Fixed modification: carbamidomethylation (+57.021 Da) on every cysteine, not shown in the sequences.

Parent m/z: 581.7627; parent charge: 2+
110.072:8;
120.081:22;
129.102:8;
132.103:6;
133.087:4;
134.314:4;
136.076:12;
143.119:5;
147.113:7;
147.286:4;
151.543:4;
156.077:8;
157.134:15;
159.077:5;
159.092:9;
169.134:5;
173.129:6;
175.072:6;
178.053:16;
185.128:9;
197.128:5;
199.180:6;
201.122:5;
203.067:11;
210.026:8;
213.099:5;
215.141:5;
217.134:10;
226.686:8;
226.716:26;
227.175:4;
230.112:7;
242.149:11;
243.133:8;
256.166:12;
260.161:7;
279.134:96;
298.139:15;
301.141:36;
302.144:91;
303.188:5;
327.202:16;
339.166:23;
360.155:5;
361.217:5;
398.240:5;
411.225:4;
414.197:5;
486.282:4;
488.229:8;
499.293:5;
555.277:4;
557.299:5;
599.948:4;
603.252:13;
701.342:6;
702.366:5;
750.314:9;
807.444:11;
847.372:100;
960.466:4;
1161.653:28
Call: DSLPFDFQGH
Chance of being right: 99%
Not ruled out: -
Error: +1.5 ppm; Bonds covered: 7 of 9; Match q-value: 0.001; Protein match: RNA-binding protein 6 (RBM6, P78332); Protein positions: 51-60; Specificity: one end was not made by the enzyme
Fragment annotation: 847.372 is y7; 120.081 is Imm-F; 298.139 is b3-H2O; 603.252 is y5; 203.067 is b2; 750.314 is y6; 156.077 is y1; 110.072 is Imm-H; 488.229 is y4; 175.072 is a2; 213.099 is y2; 360.155 is internal PFD; 960.466 is y8

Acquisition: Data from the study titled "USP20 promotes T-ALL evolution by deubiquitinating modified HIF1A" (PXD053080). Source organism: Homo sapiens. Sample conditions: material: cell lysate immunoprecipitate; genotype: USP20-Flag overexpression; treatment: control IgG pull-down. Proteins were digested with trypsin. The instrument used was Orbitrap Exploris 480. Note that fragments of known charge are reported as if singly charged.